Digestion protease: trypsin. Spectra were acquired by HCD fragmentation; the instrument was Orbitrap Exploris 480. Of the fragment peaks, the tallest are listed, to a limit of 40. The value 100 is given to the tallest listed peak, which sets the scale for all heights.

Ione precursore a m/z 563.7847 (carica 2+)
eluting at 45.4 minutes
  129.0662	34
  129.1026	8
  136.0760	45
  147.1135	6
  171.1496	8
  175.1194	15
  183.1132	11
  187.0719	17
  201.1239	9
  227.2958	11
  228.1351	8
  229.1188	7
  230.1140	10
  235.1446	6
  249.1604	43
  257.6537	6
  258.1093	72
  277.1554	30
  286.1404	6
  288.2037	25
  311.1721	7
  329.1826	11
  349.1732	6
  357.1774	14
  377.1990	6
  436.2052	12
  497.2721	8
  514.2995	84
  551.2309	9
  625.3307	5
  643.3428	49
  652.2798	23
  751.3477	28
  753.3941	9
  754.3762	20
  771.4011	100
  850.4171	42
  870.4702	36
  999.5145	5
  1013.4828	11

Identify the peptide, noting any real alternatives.
IYVVTDSSDK (99%)

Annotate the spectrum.
129.1026 = y1-18; 136.0760 = Imm-Y; 147.1135 = y1; 249.1604 = a2; 277.1554 = b2; 349.1732 = y3; 436.2052 = y4; 551.2309 = y5; 652.2798 = y6; 751.3477 = y7; 850.4171 = y8; 1013.4828 = y9